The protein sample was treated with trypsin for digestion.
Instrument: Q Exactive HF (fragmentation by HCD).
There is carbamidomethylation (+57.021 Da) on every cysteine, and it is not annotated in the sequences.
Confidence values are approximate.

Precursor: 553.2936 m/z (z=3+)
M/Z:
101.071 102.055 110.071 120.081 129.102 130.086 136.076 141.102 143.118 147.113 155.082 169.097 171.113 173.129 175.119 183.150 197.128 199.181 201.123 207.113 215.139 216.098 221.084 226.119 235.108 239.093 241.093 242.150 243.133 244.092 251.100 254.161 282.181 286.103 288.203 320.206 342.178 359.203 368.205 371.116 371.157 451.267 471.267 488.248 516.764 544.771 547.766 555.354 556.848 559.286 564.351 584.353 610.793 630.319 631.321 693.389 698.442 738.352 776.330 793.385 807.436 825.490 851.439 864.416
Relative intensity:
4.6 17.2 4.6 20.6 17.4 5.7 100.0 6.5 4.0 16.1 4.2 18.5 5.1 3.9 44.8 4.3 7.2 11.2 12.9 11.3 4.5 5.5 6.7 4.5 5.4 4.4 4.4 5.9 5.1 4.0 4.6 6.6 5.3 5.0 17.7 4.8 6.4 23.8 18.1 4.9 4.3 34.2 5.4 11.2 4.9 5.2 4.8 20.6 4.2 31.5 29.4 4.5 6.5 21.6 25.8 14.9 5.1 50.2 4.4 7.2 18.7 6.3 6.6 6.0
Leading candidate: RPNPGTDLNELYLR
Estimated confidence: high
Modified residues: none
Formula: C72H116N22O23
Monoisotopic mass: 1656.8584 Da
Matched intensity: 49%
Bonds covered: 9 of 13
Precursor neutral mass: 1656.859 Da
Matched peaks:
- y1+, 175.119
- y2+, 288.203
- y3+, 451.267
- y4+, 564.351
- y5+, 693.389
- y6+, 807.436
- b2+, 254.161
- b3+, 368.205
- b7+, 738.352
- b8+, 851.439
- b10++, 547.766
- internal PG, 155.082
- internal EL-CO, 215.139
- internal NE-CO, 216.098
- internal EL, 243.133
- internal NE, 244.092
- internal PGTD, 371.157
- imm E, 102.055
- imm Y, 136.076